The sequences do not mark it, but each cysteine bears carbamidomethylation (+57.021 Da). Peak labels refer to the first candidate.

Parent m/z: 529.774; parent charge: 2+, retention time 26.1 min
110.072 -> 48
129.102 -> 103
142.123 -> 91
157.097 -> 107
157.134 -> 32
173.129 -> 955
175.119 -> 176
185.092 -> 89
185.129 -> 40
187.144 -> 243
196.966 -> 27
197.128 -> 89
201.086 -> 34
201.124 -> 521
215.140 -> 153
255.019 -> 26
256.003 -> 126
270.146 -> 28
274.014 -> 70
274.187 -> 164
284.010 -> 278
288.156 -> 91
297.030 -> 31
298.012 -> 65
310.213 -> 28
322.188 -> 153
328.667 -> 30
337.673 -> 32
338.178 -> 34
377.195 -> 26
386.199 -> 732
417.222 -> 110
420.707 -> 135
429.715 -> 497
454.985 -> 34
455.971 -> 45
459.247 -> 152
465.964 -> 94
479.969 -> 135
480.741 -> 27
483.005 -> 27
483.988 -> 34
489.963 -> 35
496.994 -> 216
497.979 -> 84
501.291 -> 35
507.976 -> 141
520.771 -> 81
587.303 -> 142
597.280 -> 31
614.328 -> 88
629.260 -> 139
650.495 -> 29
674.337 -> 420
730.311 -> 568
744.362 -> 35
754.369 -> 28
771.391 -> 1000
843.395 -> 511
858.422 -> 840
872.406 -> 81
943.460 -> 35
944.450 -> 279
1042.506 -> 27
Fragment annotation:
| m/z | ion |
|---|---|
| 110.07 | imm. H |
| 157.10 | internal SP-CO |
| 173.13 | a2 |
| 175.12 | y1 |
| 185.09 | internal SP |
| 201.12 | b2 |
| 270.15 | b3-H2O |
| 288.16 | b3 |
| 322.19 | y2 |
| 328.67 | y5-H2O++ |
| 337.67 | y5++ |
| 377.20 | y6-H2O++ |
| 386.20 | y6++ |
| 420.71 | y7-H2O++ |
| 429.72 | y7++ |
| 459.25 | y3 |
| 520.77 | p-H2O++ |
| 587.30 | y4 |
| 597.28 | internal PSQHF |
| 674.34 | y5 |
| 754.37 | y6-NH3 |
| 771.39 | y6 |
| 858.42 | y7 |
Ranked matches:
#1 SLSPSQHFR - very high
Mods: none
Chemical formula: C46H71N15O14
Cleavages seen: 7 of 8
Protein's organism: Homo sapiens
Order taken from the database: S1-L2

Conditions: Organism of origin: Homo sapiens. Fragmentation by HCD.